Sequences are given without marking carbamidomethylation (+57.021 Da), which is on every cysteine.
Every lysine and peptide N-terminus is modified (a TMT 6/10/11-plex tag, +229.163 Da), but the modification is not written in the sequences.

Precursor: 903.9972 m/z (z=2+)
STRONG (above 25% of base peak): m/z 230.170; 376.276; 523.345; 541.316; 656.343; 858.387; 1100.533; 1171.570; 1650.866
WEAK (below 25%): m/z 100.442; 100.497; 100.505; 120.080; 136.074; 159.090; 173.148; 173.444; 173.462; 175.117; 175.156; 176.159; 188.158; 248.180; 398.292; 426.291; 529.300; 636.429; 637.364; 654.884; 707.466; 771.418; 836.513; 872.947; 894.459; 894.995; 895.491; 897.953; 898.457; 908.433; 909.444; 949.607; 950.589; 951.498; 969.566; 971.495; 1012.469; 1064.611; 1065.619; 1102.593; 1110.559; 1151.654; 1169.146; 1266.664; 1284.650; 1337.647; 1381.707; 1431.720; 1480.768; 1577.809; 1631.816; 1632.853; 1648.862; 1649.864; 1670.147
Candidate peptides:
1) PVDDSDLEAIFK (prob. 99%)
PTMs: only the fixed ones | Molecular formula: C76[13C]8H133N15[15N]2O26 | Calculated mass: 1805.9817 Da | Precursor mass error: -1.0 ppm | Explained intensity: 60% | Backbone bonds with an ion: 11 of 11 | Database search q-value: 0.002 | Observed mass: 1805.980 Da | Order taken from the database: none
Fragment matches: tag ion (230.170), y1 (376.276), b3 (541.316), y2 (523.345), b4 (656.343), b8 (1100.533), b9 (1171.570), y8 (1151.654), y6 (949.607), b10 (1284.650), y9 (1266.664), y3 (636.429), p-17(2+) (895.491), y4 (707.466), p-18(2+) (894.995), b2 (426.291), y10 (1381.707), b11 (1431.720), b7 (971.495), y5 (836.513), imm F (120.080), a2 (398.292), y11 (1480.768), y7 M+1 (1065.619), y7 (1064.611)

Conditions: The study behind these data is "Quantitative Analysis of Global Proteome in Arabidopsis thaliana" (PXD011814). Source organism: Arabidopsis thaliana. Experimental condition: material: seedling. Proteolysis was carried out with trypsin. Acquisition: HCD on Q Exactive.